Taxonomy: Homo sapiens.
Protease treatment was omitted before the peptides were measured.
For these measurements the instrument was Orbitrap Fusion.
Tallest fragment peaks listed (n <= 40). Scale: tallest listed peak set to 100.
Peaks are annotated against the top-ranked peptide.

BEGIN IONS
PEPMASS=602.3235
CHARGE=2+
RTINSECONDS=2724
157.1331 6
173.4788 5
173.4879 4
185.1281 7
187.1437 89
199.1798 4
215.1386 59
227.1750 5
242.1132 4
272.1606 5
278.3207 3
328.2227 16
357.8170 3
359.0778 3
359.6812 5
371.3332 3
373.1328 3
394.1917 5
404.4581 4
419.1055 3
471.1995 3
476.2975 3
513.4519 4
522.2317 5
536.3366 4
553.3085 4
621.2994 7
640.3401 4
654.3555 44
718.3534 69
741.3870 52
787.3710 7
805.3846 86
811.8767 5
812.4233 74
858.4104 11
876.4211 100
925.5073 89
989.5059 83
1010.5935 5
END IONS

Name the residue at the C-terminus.
Methionine [M].

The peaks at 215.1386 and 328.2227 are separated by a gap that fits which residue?
The residue matching the gap of 113.0841 is leucine or isoleucine (L/I), residue mass 113.0841.

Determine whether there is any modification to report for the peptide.
Yes. What should be reported: oxidation on M11.

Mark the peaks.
{"y4": 522.23, "y5": 621.30, "y6": 718.35, "y6 2+": 359.68, "y7": 805.38, "y8": 876.42, "y9": 989.51, "b2": 215.14, "b3": 328.22, "y6-CH4SO": 654.36, "y7-CH4SO": 741.39, "y7-H2O": 787.37, "y7-H2O 2+": 394.19, "y8-CH4SO": 812.42, "y8-H2O": 858.41, "y9-CH4SO": 925.51, "a2": 187.14, "int(LA-CO)": 157.13, "int(LA)": 185.13, "int(LL-CO)": 199.18, "int(LL)": 227.18, "int(LAS)": 272.16, "int(PVRAE)": 553.31}

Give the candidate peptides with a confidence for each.
TLLASPVRAEM[Oxidation]
Reliability: 0.99
Competing matches: nothing close

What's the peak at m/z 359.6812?
m/z 359.6812: y6 2+, the last 6 residues (PVRAEM), charge 2+.